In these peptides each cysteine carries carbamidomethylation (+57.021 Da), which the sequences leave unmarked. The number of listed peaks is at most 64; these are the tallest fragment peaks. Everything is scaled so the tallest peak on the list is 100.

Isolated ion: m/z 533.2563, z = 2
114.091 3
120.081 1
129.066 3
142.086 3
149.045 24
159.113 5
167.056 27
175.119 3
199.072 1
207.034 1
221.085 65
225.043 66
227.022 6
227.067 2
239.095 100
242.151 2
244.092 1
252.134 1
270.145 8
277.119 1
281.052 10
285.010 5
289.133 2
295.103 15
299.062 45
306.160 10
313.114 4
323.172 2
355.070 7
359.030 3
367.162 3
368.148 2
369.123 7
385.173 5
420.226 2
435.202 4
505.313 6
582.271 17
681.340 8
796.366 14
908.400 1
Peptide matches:
1. [+27.9949]-LQDVFEMR [0.90]
Molecular formula: C46H72N12O15S | Monoisotopic mass: 1064.4961 Da | Explained intensity: 18% | Bonds covered: 7 of 7 | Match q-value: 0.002 | Order not fixed by the main ion series: none
Fragment annotation: 582.271 (y4), 796.366 (y6), 306.160 (y2), 270.145 (b2), 681.340 (y5), 385.173 (b3), 435.202 (y3), 175.119 (y1), 142.086 (b1), 367.162 (b3-H2O), 114.091 (a1), 289.133 (y2-NH3), 368.148 (b3-NH3), 242.151 (a2), 252.134 (b2-H2O), 120.081 (immonium F)

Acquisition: Derived from Homo sapiens. Sample conditions: strain: HEK293T; material: Myc-BRD4 immunoprecipitate gel band; genotype: overexpression of Myc-BRD4. Protein cleavage by trypsin. Acquisition: HCD on Orbitrap Fusion Lumos.